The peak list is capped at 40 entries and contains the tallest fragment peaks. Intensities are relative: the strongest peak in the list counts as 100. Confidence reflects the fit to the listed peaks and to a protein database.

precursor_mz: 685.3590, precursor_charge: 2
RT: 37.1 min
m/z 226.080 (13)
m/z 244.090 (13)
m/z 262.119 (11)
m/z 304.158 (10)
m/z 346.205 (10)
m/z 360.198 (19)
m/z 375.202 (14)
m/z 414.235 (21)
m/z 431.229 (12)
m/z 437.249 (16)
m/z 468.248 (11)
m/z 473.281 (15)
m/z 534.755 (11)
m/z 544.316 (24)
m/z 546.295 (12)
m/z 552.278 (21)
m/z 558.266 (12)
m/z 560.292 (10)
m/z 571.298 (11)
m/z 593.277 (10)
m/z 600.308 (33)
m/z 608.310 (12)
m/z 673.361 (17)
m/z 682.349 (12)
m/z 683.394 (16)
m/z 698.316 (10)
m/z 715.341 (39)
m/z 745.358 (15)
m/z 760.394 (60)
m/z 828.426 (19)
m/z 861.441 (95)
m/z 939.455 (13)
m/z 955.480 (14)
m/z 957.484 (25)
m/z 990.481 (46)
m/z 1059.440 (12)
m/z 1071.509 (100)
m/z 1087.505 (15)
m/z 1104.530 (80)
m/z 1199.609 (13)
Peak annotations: 414.235 -> b(4), 437.249 -> y(3), 552.278 -> y(4), 600.308 -> y(9) 2+, 698.316 -> y(5)-NH3, 715.341 -> y(5), 828.426 -> y(6), 939.455 -> y(7)-NH3, 1071.509 -> y(8), 1199.609 -> y(9)
Candidates, best first: {"GLKDQIYDVYR": 0.99}
Modified residues: none
Formula: C62H96N16O19
Matched intensity: 31%
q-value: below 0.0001
Observed mass: 1368.703 Da
Residues the ladder does not order: G1-L2, V9-R11

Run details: Sample species: Arabidopsis thaliana. Sample conditions: extract: IgG bead affinity purification, in-gel tryptic digest. Digestion protease: trypsin. MS instrument: maXis.